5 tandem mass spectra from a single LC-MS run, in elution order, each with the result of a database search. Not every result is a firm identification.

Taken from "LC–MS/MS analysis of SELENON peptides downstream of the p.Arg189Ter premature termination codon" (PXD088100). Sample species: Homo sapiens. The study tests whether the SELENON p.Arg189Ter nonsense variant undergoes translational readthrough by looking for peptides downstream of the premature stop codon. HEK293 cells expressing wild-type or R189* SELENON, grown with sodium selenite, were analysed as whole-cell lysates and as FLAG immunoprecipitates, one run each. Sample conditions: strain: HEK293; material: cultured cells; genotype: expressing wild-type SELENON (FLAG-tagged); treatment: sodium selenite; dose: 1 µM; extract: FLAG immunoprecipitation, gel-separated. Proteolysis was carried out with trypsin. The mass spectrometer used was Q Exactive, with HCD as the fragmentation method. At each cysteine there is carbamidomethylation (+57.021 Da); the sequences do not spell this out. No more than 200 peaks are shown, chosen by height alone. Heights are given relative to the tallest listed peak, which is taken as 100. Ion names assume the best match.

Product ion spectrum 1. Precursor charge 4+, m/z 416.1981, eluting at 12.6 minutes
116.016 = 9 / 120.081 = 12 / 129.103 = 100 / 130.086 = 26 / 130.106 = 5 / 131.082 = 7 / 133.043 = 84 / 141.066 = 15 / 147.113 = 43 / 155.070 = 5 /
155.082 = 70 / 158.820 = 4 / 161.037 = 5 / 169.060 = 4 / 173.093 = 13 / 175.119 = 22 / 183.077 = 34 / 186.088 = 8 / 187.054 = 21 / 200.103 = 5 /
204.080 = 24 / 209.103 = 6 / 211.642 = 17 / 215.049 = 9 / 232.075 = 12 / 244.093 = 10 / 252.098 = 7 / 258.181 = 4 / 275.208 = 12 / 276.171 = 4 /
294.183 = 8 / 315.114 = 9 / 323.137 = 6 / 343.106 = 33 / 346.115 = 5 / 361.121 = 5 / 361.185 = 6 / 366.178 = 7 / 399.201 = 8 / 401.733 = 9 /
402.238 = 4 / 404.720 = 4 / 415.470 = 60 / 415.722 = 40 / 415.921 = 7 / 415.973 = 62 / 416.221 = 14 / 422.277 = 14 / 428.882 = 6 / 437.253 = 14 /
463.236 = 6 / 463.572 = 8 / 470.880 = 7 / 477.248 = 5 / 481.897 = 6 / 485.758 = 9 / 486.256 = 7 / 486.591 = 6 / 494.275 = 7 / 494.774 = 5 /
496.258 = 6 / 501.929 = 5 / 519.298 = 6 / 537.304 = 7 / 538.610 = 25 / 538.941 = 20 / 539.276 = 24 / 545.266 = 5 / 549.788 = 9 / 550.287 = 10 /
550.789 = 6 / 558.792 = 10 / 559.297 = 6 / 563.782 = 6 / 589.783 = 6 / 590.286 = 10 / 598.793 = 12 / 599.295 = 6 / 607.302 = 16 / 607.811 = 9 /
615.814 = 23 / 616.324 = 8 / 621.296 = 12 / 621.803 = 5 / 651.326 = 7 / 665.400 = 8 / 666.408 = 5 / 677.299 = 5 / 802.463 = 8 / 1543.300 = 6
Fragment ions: y1 = 147.113, y2 = 275.208, y3 = 422.277, y3(2+) = 211.642, y4 = 537.304, y5 = 665.400, y6 = 802.463, y6(2+) = 401.733, y7(2+) = 437.253, y8(2+) = 494.275, y9(2+) = 558.792, y10(2+) = 615.814, y11(2+) = 651.326, y12(4+) = 366.178, b3 = 361.121, y1-H2O = 129.103, y1-NH3 = 130.086, y2-NH3 = 258.181, y4-H2O = 519.298, y8-NH3(2+) = 485.758, y9-H2O(2+) = 549.788, y9-NH3(2+) = 550.287, y10-NH3(2+) = 607.302, b2-H2O = 183.077, b3-H2O = 343.106, a2 = 173.093, imm F = 120.081, imm C(cam) = 133.043, y1-H2O+i = 130.106, y6(2+)+i = 402.238, y8-NH3(2+)+i = 486.256, y8(2+)+i = 494.774, y9-NH3(2+)+i = 550.789, y9(2+)+i = 559.297, y5+i = 666.408
Top hit: EACANENAHKDFKK
Confidence: 0.99
Elemental formula: C69H108N22O24S
Mass error: +0.3 ppm
Share of listed intensity explained: 46%
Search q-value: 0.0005
Observed mass: 1660.763 Da

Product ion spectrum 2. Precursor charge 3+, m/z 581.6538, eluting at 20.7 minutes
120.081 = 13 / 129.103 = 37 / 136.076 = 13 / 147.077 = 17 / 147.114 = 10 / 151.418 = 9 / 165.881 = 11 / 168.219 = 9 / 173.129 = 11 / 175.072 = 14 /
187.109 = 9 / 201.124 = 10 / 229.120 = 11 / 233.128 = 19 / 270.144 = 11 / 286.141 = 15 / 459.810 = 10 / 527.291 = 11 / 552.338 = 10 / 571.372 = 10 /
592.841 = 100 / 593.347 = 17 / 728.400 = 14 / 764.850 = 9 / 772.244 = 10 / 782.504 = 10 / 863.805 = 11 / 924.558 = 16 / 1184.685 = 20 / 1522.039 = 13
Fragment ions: none
Top hit: no confident match
Observed mass: 1741.940 Da

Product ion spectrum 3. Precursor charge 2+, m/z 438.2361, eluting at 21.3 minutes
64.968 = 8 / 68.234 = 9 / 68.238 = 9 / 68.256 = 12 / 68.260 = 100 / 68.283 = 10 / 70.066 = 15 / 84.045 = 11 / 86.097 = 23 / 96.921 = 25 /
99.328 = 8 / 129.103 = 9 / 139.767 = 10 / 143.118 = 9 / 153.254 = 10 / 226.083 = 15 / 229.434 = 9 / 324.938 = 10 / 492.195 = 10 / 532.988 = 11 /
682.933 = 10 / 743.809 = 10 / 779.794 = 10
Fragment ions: none
Top hit: unassigned
Observed mass: 874.458 Da

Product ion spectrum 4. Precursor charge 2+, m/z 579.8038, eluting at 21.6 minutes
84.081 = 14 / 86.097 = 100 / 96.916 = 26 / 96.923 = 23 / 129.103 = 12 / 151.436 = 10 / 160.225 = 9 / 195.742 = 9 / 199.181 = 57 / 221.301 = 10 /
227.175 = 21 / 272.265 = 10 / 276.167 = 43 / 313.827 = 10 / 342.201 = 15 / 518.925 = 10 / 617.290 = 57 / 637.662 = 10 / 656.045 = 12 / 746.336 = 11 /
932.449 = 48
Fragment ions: none
Top hit: no reliable match
Observed mass: 1157.593 Da

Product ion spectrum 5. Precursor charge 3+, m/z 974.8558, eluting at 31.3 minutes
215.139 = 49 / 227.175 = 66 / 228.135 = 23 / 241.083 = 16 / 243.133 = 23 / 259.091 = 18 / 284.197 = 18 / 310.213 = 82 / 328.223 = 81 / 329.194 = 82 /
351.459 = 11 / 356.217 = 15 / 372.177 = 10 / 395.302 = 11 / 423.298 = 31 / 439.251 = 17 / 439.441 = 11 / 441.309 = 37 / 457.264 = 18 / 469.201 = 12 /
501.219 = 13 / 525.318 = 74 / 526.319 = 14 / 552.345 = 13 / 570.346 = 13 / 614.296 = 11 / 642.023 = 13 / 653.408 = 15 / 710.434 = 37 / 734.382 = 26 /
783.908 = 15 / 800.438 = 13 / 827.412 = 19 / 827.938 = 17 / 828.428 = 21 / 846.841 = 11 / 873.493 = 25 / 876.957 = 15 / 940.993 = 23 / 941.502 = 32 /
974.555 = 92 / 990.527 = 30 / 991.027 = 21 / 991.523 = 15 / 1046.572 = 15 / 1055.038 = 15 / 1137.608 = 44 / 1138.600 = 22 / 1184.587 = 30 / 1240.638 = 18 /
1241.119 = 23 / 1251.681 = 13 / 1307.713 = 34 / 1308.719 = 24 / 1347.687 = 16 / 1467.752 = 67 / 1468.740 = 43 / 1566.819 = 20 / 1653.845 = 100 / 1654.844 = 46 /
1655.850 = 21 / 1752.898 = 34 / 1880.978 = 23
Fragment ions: none
Top hit: not identified
Observed mass: 2921.546 Da